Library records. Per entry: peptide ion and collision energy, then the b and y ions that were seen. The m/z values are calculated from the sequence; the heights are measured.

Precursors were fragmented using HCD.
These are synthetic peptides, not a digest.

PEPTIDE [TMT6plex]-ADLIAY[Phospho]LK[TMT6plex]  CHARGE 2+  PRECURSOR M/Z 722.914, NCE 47
[301.207:150] (b1)
[376.276:210] (y1)
[416.234:1000] (b2)
[489.360:80] (y2)
[529.318:290] (b3)
[642.402:140] (b4)
[713.440:100] (b5)
[732.389:20] (y3)
[803.427:30] (y4)
[956.469:10] (b6)

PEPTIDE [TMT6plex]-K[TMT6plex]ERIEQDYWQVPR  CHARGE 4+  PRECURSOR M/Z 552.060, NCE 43
[136.589:10] (y2 2+)
[175.119:480] (y1)
[272.172:510] (y2)
[291.529:70] (b3 3+)
[294.218:60] (b1 2+)
[358.739:70] (b2 2+)
[371.240:250] (y3)
[372.238:170] (b5 3+)
[414.924:90] (b6 3+)
[436.790:70] (b3 2+)
[453.266:930] (b7 3+)
[493.332:10] (b4 2+)
[499.299:520] (y4)
[507.621:50] (b8 3+)
[557.853:160] (b5 2+)
[569.647:20] (b9 3+)
[587.428:30] (b1)
[621.882:90] (b6 2+)
[677.707:20] (b12 3+)
[679.396:1000] (b7 2+)
[685.378:240] (y5)
[716.471:20] (b2)
[760.927:130] (b8 2+)
[848.441:110] (y6)
[853.967:20] (b9 2+)
[963.468:20] (y7)
[1091.527:20] (y8)
[1357.784:10] (b7)

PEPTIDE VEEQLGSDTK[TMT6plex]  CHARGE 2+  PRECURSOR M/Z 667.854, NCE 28
[229.118:130] (b2)
[358.161:100] (b3)
[376.276:130] (y1)
[477.323:190] (y2)
[486.219:170] (b4)
[489.277:60] (y7 2+)
[553.798:100] (y8 2+)
[592.350:150] (y3)
[599.304:150] (b5)
[656.325:60] (b6)
[679.382:190] (y4)
[736.404:1000] (y5)
[849.488:260] (y6)
[977.547:80] (y7)